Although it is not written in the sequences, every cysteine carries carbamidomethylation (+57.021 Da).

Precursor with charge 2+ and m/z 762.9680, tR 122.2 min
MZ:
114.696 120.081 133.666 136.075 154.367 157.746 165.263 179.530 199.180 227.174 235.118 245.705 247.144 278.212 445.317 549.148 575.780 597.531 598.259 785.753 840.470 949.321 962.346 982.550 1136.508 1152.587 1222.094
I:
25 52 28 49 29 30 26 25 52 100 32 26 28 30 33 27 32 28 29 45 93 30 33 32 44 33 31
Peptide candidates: {"ILVFVIPHQFIAK": "tentative"}
Ions assigned: {"b2": 227.174, "y7": 840.470, "imm. F": 120.081, "a2": 199.180}

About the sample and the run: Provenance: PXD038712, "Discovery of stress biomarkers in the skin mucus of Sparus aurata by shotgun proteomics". Material from Sparus aurata was analysed. Conditions of this sample: material: skin mucus; treatment: hypoxia. Proteins were cut into peptides with trypsin. The peptides were measured on Q Exactive.